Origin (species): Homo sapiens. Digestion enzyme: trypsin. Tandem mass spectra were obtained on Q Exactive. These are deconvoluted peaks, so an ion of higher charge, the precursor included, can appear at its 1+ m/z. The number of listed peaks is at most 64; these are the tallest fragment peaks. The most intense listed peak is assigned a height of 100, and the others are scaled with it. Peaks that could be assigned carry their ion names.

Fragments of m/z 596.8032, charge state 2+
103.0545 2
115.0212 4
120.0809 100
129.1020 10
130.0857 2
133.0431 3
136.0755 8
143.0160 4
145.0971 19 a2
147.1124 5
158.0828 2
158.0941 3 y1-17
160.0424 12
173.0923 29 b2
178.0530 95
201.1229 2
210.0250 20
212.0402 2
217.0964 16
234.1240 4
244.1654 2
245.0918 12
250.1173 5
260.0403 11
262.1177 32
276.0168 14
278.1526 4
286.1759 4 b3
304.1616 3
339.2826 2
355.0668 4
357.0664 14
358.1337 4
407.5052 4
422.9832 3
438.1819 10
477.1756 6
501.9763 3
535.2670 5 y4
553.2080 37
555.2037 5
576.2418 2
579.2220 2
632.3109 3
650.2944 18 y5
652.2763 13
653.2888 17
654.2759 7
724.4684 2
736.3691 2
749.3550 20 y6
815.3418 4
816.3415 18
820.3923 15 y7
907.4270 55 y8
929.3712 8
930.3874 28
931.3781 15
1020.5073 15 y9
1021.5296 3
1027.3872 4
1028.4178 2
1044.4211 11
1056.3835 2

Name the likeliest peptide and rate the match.
#1 TALSAVDMTQR: 99%

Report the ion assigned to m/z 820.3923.
m/z 820.3923 is identified as y7, representing the last 7 residues (AVDMTQR), charge 1+.

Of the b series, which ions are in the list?
b2 and b3.